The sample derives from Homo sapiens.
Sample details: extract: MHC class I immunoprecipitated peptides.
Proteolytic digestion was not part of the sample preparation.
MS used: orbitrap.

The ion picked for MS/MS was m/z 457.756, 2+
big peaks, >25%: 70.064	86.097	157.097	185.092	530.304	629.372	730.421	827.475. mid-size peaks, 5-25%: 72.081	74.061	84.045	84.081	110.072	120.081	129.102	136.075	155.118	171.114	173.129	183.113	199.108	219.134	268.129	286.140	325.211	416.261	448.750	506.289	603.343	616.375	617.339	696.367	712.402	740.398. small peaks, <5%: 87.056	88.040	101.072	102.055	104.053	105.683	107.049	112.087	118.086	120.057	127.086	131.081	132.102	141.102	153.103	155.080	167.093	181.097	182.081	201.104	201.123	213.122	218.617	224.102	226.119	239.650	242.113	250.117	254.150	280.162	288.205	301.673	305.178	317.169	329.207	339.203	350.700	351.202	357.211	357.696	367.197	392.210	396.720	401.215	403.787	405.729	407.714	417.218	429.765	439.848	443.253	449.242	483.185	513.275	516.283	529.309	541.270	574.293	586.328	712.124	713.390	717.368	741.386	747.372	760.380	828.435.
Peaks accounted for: y1 +L 132.102; y2 +R 288.205; y3 +Q 416.261; y4 +N 530.304; y5 +V 629.372; y6 +T 730.421; y7 +P 827.475; b2 +SP 185.092; b3 +T 286.140; b7^2 392.210; y4-17 513.275; y6-17 713.390; y7-17^2 405.729; b3-18 268.129; b4-18 367.197; a2 157.097; precursor-18^2 448.750; precursor-17^2 449.242; int. PT-28 171.114; int. TV-28 173.129; int. PT-18 181.097; int. TV-18 183.113; int. PT 199.108; int. TV 201.123; Imm-P 70.064; Imm-V 72.081; Imm-T 74.061; Imm-Q-17 84.045; Imm-L/I 86.097; Imm-N 87.056; Imm-Q 101.072; Imm-R-17 112.087
Leading candidate: SPTVNQRL
Confidence: very high
Modifications: none
Calculated monoisotopic mass: 913.4981 Da
Cleavages seen: 7 of 7
Protein: Lanosterol 14-alpha demethylase (CYP51A1, Q16850)
Location: 410-417
Protein's organism: Homo sapiens
Stretches of unproven order: none